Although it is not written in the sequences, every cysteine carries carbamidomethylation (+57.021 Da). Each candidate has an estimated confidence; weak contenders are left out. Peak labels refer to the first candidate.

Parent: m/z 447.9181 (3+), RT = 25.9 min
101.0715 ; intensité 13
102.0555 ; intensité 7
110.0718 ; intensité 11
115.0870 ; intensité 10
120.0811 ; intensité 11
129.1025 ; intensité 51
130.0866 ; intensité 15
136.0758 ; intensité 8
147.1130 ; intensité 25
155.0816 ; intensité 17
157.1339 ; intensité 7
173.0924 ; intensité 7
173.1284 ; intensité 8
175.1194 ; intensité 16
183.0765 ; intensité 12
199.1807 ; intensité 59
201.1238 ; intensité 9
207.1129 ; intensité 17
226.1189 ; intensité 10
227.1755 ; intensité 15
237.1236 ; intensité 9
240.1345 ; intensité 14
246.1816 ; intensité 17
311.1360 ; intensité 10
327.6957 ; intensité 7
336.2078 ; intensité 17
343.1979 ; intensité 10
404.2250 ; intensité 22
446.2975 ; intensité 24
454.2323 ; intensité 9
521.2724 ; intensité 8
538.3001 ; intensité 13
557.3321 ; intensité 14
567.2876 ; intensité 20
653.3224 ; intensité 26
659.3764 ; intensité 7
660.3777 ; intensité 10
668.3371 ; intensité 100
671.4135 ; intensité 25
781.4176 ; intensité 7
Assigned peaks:
y1 147.11
y2 246.18
y4 446.30
y6 671.41
y6(2+) 336.21
y1-18 129.10
y1-17 130.09
y5-17 557.33
y6-17(2+) 327.70
b2-18 183.08
b3-18 311.14
b5-18 538.30
b6-18 653.32
a1 102.06
a2 173.09
internal-KVD 343.20
imm(Q) 101.07
Putative peptide: EAQKVDPQSIVK (high)
PTMs: none; Molecular formula: C58H100N16O20; Error: +1.9 ppm; Backbone bonds with an ion: 4 of 11; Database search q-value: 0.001; Measured neutral mass: 1340.732 Da
Probably co-isolated: LITYGATR (2+), giving y1 175.12, b2 227.18, y4 404.23, y5 567.29, y6 668.34, y7 781.42

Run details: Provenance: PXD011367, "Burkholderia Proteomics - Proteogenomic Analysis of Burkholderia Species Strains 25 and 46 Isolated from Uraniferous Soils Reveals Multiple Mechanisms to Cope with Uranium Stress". The biological source of the sample is Burkholderia sp. H5.7(2011). Two Burkholderia strains isolated from uranium-contaminated soil were grown in microcosms with or without uranyl nitrate to study how they cope with uranium stress. Cell proteomes from treated and untreated cultures at day 1, the time of maximum uranium depletion, were compared by label-free shotgun proteomics alongside genome sequencing. Experimental condition: strain: SRS-46; genome: SAMN08567954; material: cells; treatment: untreated (no uranium); dose: 0 µM uranium; time: 1 day; medium: 4 M medium with 0.04% yeast extract. The protein sample was treated with trypsin for digestion. The instrument was Q Exactive.